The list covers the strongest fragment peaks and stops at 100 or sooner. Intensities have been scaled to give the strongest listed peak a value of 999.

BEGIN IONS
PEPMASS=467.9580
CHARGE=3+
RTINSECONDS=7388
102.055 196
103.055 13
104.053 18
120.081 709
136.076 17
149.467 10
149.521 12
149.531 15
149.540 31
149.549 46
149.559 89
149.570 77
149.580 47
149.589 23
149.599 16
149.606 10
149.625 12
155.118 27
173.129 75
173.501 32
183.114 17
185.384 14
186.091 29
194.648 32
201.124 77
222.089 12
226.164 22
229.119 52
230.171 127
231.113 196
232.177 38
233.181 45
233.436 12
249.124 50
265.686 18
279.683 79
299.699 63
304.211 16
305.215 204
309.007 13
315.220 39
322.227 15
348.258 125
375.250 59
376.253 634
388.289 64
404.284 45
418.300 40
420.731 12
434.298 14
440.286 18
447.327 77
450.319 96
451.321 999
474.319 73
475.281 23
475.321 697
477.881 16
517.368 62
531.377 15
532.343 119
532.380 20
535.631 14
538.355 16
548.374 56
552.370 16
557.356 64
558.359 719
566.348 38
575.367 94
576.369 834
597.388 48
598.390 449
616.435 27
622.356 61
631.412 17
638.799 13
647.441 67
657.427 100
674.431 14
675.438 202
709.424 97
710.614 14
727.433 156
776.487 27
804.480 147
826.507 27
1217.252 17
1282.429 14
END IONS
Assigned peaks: 451.321 [y1], 226.164 [y1++], 598.390 [y2], 299.699 [y2++], 727.433 [y3], 826.507 [y4], 376.253 [b1], 475.321 [b2], 576.369 [b3], 675.438 [b4], 804.480 [b5], 434.298 [y1-NH3], 709.424 [y3-H2O], 558.359 [b3-H2O], 657.427 [b4-H2O], 348.258 [a1], 447.327 [a2], 548.374 [a3], 647.441 [a4], 776.487 [a5], 173.129 [internal VT-CO], 183.114 [internal VT-H2O], 201.124 [internal VT], 229.119 [internal VE], 102.055 [imm. E], 120.081 [imm. F], 305.215 [tag ion]
Candidate sequences: {"[TMTpro]-AVTVEFK[TMTpro]": "almost certain, 98%"}
Precursor mass error: -0.2 ppm; Explained intensity: 74%; Protein: SEC24 homolog D, COPII coat complex component (Sec24d, Q6NXL1); Protein's organism: Mus musculus; Precursor neutral mass: 1400.852 Da; Order not shown by the fragments: none

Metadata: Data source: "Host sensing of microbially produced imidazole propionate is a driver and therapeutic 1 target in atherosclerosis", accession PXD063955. In terms of species, the sample is from Mus musculus. Protease: trypsin. Spectra were recorded on Orbitrap Fusion using HCD fragmentation.